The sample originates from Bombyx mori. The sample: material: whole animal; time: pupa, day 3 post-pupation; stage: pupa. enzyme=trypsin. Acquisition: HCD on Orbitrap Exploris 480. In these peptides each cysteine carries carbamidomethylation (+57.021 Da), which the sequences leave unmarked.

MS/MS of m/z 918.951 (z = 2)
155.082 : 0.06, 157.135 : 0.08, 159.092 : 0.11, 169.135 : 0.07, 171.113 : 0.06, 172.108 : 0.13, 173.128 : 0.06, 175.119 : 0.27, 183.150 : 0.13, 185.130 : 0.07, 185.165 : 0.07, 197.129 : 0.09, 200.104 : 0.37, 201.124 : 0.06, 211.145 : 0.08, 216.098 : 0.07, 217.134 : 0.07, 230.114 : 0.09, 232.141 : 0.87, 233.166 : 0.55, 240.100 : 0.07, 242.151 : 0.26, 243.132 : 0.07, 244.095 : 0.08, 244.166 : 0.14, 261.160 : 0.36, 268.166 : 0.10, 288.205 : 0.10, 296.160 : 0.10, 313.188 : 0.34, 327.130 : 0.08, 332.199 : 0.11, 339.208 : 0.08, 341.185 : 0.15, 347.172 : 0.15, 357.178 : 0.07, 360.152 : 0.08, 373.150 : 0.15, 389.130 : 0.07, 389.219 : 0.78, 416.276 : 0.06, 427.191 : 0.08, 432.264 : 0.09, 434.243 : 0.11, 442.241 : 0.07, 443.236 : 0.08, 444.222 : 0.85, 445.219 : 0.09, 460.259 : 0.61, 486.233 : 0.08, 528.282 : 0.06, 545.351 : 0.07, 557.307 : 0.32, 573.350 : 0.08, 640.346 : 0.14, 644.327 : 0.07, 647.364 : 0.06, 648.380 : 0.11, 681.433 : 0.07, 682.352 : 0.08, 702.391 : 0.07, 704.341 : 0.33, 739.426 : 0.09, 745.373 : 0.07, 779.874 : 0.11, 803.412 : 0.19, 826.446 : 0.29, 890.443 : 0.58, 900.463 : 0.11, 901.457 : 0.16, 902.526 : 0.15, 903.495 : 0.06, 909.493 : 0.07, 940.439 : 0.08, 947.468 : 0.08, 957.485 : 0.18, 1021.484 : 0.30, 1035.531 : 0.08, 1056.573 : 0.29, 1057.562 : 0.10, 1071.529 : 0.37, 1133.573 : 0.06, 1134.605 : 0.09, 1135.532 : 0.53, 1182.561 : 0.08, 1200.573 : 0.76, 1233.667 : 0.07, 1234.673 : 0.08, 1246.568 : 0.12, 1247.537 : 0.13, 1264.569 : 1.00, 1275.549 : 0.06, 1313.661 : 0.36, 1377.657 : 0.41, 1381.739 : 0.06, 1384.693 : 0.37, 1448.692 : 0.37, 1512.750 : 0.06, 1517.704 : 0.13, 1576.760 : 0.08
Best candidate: FLQAIENMSVM[+15.9949]LPN[+0.9840]GR, probability 0.99
Backbone bonds with an ion: 14 of 15; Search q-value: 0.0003
Assigned peaks: y11 at 1264.569; y2 at 232.141; y4 at 444.222; b3 at 389.219; y11-CH4SO at 1200.573; b4 at 460.259; y8 at 890.443; a2 at 233.166; y10 at 1135.532; y12 at 1377.657; y13-CH4SO at 1384.693; y13 at 1448.692; int(QA) at 200.104; y10-CH4SO at 1071.529; b2 at 261.160; y12-CH4SO at 1313.661; int(LQA) at 313.188; y6 at 704.341; y5 at 557.307; y9 at 1021.484; y8-CH4SO at 826.446; y1 at 175.119; int(LQ) at 242.151; y7 at 803.412; y9-CH4SO at 957.485; y3 at 347.172; y6-CH4SO at 640.346; int(QA-CO) at 172.108; int(LP-CO) at 183.150; y11-NH3 at 1247.537; y11-H2O at 1246.568; y14-H2O^2 at 779.874; a4 at 432.264; int(LP) at 211.145; y14 at 1576.760; b8 at 947.468; y4-NH3 at 427.191; int(AI-CO) at 157.135; int(EN) at 244.095; int(AI) at 185.130; int(EN-CO) at 216.098; b6 at 702.391; int(IEN) at 357.178; y14-CH4SO at 1512.750; b10 at 1133.573